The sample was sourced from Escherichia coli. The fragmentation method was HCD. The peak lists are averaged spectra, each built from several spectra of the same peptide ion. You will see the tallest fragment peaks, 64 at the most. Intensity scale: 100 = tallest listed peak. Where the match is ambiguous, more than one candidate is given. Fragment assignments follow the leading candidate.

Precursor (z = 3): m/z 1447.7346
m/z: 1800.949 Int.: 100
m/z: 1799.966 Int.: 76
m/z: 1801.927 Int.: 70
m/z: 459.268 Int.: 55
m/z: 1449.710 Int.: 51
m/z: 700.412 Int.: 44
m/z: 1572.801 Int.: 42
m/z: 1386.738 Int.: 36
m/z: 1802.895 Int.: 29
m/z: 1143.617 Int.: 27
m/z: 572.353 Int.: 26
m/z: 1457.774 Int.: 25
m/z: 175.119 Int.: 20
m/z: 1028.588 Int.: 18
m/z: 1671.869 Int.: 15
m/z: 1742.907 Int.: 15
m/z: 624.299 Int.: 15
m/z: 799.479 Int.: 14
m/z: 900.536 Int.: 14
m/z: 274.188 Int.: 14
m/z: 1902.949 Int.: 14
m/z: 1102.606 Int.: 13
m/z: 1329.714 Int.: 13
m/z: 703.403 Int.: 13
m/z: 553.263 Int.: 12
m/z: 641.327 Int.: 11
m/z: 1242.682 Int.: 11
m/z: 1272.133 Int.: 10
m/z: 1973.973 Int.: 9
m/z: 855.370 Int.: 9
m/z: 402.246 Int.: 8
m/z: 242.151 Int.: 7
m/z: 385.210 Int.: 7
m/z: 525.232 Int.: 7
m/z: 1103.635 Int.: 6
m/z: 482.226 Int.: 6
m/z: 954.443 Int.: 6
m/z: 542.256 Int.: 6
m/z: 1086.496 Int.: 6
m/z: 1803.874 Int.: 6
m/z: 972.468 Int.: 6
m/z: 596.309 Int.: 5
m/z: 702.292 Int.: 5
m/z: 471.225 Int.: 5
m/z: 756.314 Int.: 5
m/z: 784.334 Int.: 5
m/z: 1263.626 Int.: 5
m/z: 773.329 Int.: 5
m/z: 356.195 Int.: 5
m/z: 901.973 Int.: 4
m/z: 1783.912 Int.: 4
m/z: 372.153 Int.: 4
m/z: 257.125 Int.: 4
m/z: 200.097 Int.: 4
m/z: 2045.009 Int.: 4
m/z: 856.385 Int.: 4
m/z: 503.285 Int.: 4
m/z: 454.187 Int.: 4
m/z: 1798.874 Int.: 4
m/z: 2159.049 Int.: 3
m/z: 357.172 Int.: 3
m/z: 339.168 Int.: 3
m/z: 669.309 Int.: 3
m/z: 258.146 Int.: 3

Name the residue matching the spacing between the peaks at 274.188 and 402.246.
That is a gap of 128.058, so it matches glutamine (Q) (residue mass 128.059).

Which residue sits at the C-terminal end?
R, arginine.

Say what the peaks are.
175.119 is y1 +R, 274.188 is y2 +V, 402.246 is y3 +Q, 459.268 is y4 +G, 572.353 is y5 +L, 700.412 is y6 +Q, 799.479 is y7 +V, 900.536 is y8 +T, 1028.588 is y9 +Q, 1143.617 is y10 +D, 1242.682 is y11 +V, 1329.714 is y12 +S, 1457.774 is y14 +AG, 1572.801 is y15 +D, 1671.869 is y16 +V, 1742.907 is y17 +A, 1902.949 is y18 +C[Carbamidomethyl], 1973.973 is y19 +A, 2045.009 is y20 +A, 2159.049 is y21 +N, 1272.133 is y25++, 1263.626 is y25-NH3++, 242.151 is internal QL, 257.125 is internal NAA, 258.146 is internal GTV, 356.195 is internal VNAA, 357.172 is internal AVDA, 385.210 is internal GEVV

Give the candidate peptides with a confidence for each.
STAALAAATTVNGGTVHFKGEVVNAAC[Carbamidomethyl]AVDAGSVDQTVQLGQVR - very strong, 99%

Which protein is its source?
Type-1 fimbrial protein, A chain (fimA, P04128), residues 18 to 61.

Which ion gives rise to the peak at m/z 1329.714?
The peak at m/z 1329.714 is the ion y12, which here means the last 12 residues (SVDQTVQLGQVR), charge 1+.

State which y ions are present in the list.
y1, y2, y3, y4, y5, y6, y7, y8, y9, y10, y11, y12, y14, y15, y16, y17, y18, y19, y20, y21 and y25.